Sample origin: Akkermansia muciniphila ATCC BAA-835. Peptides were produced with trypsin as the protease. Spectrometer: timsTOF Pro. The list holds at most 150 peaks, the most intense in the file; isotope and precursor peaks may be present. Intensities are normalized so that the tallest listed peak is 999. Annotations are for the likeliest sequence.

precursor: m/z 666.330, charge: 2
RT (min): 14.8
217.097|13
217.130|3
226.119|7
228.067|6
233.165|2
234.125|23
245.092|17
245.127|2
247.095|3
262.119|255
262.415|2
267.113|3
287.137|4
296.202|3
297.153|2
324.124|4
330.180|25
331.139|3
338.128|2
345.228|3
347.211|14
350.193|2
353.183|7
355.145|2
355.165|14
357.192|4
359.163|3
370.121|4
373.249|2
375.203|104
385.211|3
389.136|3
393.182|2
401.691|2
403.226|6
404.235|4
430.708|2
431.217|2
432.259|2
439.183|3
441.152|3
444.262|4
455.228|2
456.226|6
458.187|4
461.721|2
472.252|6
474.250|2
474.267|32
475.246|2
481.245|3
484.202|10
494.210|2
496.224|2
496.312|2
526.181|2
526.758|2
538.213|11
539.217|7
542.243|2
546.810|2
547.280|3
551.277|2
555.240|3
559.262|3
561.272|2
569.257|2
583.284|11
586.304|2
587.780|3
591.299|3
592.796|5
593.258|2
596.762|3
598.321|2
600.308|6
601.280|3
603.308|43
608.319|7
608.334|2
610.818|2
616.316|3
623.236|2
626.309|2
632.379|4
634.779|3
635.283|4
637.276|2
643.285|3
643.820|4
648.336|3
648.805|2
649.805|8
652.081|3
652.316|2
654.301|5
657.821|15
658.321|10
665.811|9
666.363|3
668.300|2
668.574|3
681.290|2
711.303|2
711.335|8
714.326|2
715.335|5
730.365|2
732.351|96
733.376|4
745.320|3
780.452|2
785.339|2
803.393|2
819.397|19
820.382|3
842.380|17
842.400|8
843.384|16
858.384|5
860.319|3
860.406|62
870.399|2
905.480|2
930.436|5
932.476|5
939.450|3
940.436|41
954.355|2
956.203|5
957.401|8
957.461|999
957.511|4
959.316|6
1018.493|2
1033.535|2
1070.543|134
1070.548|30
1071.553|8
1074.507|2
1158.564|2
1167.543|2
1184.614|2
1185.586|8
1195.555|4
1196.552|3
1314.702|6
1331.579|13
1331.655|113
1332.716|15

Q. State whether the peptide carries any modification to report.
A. No, there is none to report.

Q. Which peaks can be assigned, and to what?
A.
ion	m/z
y3	403.226
y4	474.267
y5	603.308
y6	732.351
y7	860.406
y7(2+)	430.708
y8	957.461
y9	1070.548
y10(2+)	592.796
b2	262.119
b3	375.203
b4	472.252
b5	600.308
y2-17	287.137
y7-18	842.400
y8-18	939.450
y8-17	940.436
b2-17	245.092
b3-18	357.192
b4-17	455.228
b5-17	583.284
a2	234.125
a3	347.211
a4	444.262
prec-17(2+)	657.821
prec	1331.655
internal PQ	226.119
internal QEEA	458.187
internal PQEE	484.202
internal PQEEA	555.240
prec-17(2+) isotope	658.321
y9 isotope	1071.553

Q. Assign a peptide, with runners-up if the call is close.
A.
1. FNIPQEEAVER (confident, 99%)

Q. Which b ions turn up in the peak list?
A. b2, b3, b4 and b5.

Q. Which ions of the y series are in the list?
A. y3, y4, y5, y6, y7, y8, y9 and y10.

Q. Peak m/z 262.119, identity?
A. m/z 262.119: b2, the first 2 residues (FN), charge 1+.

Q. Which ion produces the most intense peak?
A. The m/z 957.461 peak is y8, meaning the last 8 residues (PQEEAVER), charge 1+.